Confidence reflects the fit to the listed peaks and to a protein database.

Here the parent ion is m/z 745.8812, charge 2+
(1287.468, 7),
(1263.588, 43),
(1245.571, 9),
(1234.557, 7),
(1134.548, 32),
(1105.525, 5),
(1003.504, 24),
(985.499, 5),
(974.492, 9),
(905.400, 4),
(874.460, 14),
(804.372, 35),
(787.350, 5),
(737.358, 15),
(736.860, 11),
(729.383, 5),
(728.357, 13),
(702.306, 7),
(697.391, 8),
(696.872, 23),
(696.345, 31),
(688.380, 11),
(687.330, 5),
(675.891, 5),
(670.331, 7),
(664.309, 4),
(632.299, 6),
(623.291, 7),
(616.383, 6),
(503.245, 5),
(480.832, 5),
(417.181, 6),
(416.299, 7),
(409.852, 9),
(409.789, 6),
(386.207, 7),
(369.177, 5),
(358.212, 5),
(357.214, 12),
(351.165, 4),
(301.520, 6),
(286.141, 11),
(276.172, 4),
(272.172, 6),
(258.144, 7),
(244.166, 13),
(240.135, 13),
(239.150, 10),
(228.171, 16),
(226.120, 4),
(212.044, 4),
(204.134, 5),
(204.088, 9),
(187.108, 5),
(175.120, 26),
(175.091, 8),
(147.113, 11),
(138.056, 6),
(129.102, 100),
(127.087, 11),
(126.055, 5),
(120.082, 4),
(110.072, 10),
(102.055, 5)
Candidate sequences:
#1 VKEMEEEAEKIR (99%)
Calculated monoisotopic mass: 1489.7446 Da
Precursor mass error: +2.1 ppm
Protein match: RRM domain-containing protein (DPMN_173751, A0A9D4IHX4)
Observed mass: 1489.748 Da
Residues whose order the peaks leave open: A8-E9, K10-I11
Identified fragments:
immonium E: 102.055
y1: 175.120
b2: 228.171
b3: 357.214
y3: 416.299
y5: 616.383
y10-H2O++: 623.291
y10++: 632.299
y11++: 696.345
parent-NH3++: 737.358
y7: 874.460
y8-H2O: 985.499
y8: 1003.504
y9: 1134.548
y10-H2O: 1245.571
y10: 1263.588

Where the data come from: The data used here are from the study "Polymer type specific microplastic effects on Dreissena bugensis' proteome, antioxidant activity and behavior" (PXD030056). The sample originates from Dreissena rostriformis bugensis. Sample details: material: digestive gland. The digestion used trypsin. MS instrument: Q Exactive HF-X.